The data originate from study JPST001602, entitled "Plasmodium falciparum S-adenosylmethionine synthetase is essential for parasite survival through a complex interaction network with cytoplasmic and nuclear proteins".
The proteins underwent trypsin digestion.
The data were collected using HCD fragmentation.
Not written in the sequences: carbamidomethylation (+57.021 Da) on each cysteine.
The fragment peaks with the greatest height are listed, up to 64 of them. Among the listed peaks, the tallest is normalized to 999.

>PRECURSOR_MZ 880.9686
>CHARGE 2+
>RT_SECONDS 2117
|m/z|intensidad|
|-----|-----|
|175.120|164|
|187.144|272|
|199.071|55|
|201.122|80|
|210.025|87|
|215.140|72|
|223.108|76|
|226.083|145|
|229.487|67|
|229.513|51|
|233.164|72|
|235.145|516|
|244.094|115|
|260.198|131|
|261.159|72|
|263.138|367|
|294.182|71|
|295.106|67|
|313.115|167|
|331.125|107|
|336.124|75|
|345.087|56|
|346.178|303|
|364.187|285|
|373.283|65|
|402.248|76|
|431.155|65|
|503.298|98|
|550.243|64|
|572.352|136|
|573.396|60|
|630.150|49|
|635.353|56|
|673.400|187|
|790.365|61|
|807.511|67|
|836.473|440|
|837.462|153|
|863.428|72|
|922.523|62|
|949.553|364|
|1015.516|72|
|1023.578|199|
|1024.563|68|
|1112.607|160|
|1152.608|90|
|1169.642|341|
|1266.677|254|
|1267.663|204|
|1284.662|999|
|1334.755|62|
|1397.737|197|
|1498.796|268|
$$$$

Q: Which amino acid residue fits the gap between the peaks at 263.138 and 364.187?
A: Peak-to-peak difference 101.049; matches threonine (T), residue mass 101.048.

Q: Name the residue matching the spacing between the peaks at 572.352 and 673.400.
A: Peak-to-peak difference 101.048; matches threonine (T), residue mass 101.048.

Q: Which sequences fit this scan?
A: YVTLN[Deamidated]GYIYTGLVQR
Confidence in the match: very strong, 99%
Runners-up: nothing close

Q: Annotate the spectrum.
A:
m/z 175.120: y1
m/z 187.144: internal TL-CO
m/z 215.140: internal TL
m/z 235.145: a2
m/z 263.138: b2
m/z 346.178: b3-H2O
m/z 364.187: b3
m/z 402.248: y3
m/z 572.352: y5
m/z 673.400: y6
m/z 836.473: y7
m/z 949.553: y8
m/z 1112.607: y9
m/z 1152.608: y10-NH3
m/z 1169.642: y10
m/z 1284.662: y11
m/z 1397.737: y12
m/z 1498.796: y13

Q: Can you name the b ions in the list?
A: b2 and b3.